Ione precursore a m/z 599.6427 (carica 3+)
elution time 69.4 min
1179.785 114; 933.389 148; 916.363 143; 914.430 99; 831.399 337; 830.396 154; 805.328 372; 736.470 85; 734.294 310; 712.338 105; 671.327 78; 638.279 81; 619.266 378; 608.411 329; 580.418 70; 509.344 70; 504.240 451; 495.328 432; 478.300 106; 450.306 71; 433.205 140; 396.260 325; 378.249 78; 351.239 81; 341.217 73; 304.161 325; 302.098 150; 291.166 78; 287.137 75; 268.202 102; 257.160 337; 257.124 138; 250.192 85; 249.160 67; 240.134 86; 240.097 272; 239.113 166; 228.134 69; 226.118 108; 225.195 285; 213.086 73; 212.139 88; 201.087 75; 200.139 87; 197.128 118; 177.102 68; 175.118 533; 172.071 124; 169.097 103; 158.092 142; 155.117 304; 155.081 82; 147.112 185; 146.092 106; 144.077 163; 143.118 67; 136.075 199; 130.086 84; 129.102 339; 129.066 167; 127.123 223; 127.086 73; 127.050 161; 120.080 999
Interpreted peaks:
y1	175.118
y2	304.161
y3	433.205
y4	504.240
y5	619.266
y6	734.294
y7	805.328
y8	933.389
b1	155.117
b2	268.202
b3	396.260
b4	495.328
b5	608.411
b6	736.470
y1-NH3	158.092
y2-NH3	287.137
y8-NH3	916.363
b2-H2O	250.192
b3-H2O	378.249
b4-NH3	478.300
a1	127.123
a5	580.418
int QV-CO	200.139
int AE	201.087
int QV	228.134
int QQ	257.124
int ADD	302.098
int IQV	341.217
Best match: (+26.02)-KIQVLQQQADDAEER, 0.90
PTMs: an acetaldehyde adduct on the N-terminus
Error: -0.1 ppm
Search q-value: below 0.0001
Measured neutral mass: 1795.906 Da
Stretches of unproven order: none

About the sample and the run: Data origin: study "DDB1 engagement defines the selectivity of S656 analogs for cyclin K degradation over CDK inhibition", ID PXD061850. Species sampled: Homo sapiens. The sample: strain: OCI-AML5; material: cells. Proteins were proteolysed with trypsin. The instrument in this experiment was Q Exactive HF; ions were fragmented by HCD.